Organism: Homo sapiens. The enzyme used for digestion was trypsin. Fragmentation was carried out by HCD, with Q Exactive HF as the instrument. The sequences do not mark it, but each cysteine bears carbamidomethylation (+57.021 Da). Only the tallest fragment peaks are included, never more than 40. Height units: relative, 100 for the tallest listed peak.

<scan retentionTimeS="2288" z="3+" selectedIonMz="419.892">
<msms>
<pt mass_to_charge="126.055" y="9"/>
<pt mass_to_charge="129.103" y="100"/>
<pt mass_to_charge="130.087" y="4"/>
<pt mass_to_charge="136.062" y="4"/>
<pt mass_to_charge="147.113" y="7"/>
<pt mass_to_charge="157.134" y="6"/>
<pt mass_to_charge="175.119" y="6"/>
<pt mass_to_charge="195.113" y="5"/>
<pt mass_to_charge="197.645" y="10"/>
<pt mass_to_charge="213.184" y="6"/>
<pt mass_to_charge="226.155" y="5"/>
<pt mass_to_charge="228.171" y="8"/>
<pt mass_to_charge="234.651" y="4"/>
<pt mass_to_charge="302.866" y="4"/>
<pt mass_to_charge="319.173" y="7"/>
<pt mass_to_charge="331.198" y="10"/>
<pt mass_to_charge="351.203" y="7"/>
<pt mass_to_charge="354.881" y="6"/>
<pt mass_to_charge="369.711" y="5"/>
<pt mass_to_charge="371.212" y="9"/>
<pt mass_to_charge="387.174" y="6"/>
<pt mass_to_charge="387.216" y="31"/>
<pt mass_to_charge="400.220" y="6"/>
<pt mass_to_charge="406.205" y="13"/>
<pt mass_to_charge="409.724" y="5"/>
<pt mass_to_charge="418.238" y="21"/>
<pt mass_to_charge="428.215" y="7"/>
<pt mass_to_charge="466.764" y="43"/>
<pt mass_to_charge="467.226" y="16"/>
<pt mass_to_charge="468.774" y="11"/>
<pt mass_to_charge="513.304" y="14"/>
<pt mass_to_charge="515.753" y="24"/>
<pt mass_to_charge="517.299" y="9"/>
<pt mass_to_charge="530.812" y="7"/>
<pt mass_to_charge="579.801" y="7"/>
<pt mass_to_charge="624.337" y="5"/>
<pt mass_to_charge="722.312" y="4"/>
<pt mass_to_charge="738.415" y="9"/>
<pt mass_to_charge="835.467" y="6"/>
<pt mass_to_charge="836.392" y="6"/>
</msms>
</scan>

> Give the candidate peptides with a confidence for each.
VKPPPQIS[Phospho]PSK
Certainty: high

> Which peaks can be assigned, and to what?
y1-H2O at 129.103; y1-NH3 at 130.087; y1 at 147.113; internal PP at 195.113; internal KP at 226.155; b2 at 228.171; y3 at 331.198; y7-H3PO4²⁺ at 369.711; y4-H3PO4 at 400.220; y8-H3PO4²⁺ at 418.238; y9-H3PO4²⁺ at 466.764; y8²⁺ at 467.226; y5-H3PO4 at 513.304; y9²⁺ at 515.753; y10-H3PO4²⁺ at 530.812; y10²⁺ at 579.801; y6-NH3 at 722.312; y7-H3PO4 at 738.415; y8-H3PO4 at 835.467; y7 at 836.392

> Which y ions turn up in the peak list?
y1, y3, y7, y8, y9 and y10.

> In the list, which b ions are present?
b2.